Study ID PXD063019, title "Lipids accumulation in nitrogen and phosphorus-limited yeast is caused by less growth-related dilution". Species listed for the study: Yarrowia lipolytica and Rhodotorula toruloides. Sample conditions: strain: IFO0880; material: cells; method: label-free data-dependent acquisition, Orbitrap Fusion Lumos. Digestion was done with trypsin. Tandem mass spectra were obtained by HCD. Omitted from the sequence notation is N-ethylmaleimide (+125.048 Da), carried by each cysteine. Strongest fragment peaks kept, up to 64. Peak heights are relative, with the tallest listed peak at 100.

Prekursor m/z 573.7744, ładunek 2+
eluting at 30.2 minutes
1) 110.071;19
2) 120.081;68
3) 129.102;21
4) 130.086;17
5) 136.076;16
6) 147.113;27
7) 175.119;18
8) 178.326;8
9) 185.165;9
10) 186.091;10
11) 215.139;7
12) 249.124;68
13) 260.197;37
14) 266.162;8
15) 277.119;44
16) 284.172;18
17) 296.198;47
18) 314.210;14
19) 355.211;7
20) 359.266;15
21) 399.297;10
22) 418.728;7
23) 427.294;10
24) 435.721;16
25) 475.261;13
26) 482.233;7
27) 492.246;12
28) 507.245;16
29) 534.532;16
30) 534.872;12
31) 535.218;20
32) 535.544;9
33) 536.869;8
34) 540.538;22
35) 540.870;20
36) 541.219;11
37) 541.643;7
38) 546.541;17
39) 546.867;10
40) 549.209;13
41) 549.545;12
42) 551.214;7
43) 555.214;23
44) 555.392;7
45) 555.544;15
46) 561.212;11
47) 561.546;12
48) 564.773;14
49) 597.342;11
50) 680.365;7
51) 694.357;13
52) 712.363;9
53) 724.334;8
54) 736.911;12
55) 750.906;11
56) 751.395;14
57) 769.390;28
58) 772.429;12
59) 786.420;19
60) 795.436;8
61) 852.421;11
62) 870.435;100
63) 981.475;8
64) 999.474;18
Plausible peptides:
* FETGDIEAHK - 99%
Modified residues: none
Theoretical neutral mass: 1145.5353 Da
Precursor mass error: -0.9 ppm
Matched intensity: 47%
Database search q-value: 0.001
Precursor neutral mass: 1145.534 Da
Residues whose order the peaks leave open: I6-E7
Ion assignments: 110.07 (imm. H) | 120.08 (imm. F) | 129.10 (y1-H2O) | 130.09 (y1-NH3) | 147.11 (y1) | 249.12 (a2) | 266.16 (y2-H2O) | 277.12 (b2) | 284.17 (y2) | 355.21 (y3) | 435.72 (y8++) | 564.77 (p-H2O++) | 597.34 (y5) | 694.36 (y6-H2O) | 712.36 (y6) | 769.39 (y7) | 852.42 (y8-H2O) | 870.44 (y8) | 981.48 (y9-H2O) | 999.47 (y9)